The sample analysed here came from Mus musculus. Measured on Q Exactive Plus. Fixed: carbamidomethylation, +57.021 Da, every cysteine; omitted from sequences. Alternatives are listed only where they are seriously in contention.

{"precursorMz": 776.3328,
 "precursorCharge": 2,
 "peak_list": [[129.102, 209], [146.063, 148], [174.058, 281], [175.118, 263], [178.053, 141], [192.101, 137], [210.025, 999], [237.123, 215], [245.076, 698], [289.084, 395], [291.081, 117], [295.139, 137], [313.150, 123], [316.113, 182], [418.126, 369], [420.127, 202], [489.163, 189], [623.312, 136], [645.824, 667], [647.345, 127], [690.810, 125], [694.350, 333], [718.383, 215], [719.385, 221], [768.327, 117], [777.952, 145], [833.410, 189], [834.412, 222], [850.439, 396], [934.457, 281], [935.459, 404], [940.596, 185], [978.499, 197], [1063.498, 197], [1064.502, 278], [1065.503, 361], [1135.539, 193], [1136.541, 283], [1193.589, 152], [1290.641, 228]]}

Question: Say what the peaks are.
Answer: 289.084 (b2); 418.126 (b3); 934.457 (y8); 174.058 (b1); 175.118 (y1); 718.383 (y6); 1063.498 (y9); 489.163 (b4); 833.410 (y7); 316.113 (int DEA); 146.063 (a1); 647.345 (y5)

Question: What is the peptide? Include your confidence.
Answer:
1. [Acetyl]-MDEAETDATENKR: 99%

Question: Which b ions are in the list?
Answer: b1, b2, b3 and b4.

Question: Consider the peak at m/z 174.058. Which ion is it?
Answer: At m/z 174.058 the ion is b1, which denotes the first residue (M), charge 1+.